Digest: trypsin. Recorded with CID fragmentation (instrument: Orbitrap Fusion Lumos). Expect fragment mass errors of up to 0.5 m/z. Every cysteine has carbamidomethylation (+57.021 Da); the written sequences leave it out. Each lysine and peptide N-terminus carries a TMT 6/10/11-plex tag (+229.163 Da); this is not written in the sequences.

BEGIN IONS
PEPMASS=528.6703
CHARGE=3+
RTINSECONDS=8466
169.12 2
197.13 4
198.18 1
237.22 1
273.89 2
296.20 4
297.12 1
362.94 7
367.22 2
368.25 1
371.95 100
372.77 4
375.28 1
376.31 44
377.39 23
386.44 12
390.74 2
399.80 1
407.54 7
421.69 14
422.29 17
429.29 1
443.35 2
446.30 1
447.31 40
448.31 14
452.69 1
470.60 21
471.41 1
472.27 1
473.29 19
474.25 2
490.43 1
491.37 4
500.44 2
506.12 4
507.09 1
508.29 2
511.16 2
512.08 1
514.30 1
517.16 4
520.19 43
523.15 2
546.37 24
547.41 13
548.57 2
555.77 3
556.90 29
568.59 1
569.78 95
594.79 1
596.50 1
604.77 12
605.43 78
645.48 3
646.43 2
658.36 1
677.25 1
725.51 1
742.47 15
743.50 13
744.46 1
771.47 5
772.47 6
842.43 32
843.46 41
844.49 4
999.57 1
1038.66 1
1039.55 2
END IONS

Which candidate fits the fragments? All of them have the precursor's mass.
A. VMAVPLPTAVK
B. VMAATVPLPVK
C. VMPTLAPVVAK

The answer is VMPTLAPVVAK, option C. Matched b and y ion counts: 7 for A, 2 for B and 14 for C.

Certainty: high
Identified fragments: [(376.31, "y1"), (447.31, "y2"), (546.37, "y3"), (273.89, "y3++"), (645.48, "y4"), (742.47, "y5"), (371.95, "y5++"), (407.54, "y6++"), (771.47, "b5"), (386.44, "b5++"), (842.43, "b6"), (421.69, "b6++"), (470.60, "b7++"), (1038.66, "b8"), (520.19, "b8++"), (569.78, "b9++"), (604.77, "b10++"), (448.31, "y2 iso1")]